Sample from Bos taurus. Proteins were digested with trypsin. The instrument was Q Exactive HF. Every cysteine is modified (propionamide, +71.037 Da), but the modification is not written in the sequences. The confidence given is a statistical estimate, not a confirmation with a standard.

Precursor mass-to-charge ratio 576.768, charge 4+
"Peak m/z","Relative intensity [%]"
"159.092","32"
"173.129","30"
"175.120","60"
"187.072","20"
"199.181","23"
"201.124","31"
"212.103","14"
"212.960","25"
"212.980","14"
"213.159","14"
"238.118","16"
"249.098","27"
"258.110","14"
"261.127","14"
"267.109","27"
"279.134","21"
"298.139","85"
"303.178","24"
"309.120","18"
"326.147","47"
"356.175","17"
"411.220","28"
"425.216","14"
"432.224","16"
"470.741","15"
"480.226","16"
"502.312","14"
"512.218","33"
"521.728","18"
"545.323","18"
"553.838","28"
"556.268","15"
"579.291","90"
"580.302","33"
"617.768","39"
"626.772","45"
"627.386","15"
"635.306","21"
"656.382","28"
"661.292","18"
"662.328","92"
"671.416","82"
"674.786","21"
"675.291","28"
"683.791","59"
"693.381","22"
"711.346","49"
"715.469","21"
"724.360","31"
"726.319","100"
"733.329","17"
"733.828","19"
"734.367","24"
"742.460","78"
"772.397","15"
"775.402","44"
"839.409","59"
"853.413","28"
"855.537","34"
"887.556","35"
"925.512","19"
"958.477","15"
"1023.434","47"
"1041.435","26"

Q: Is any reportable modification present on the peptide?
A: Yes. Modification list: oxidation on M14.

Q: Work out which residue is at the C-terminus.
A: Arginine, i.e. R.

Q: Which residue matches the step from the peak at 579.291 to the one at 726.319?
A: gap=147.028; residue=methionine (M) with oxidation; residue mass=147.035

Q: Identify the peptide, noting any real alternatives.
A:
- EHDFFHLDPNNVIM(+15.99)FEQR, confident

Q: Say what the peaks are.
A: 175.120 = y1, 249.098 = b2-H2O, 267.109 = b2, 303.178 = y2, 326.147 = int. PNN, 425.216 = int. PNNV, 432.224 = y3, 512.218 = b8-H2O++, 579.291 = y4, 617.768 = b10-H2O++, 626.772 = b10++, 662.328 = y5-CH4SO, 674.786 = b11-H2O++, 675.291 = b11-NH3++, 683.791 = b11++, 726.319 = y5, 733.329 = b12++, 733.828 = b12++ isotope, 839.409 = y6, 1023.434 = b8-H2O, 1041.435 = b8

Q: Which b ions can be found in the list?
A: b2, b8, b10, b11 and b12.

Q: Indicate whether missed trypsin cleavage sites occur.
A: None present.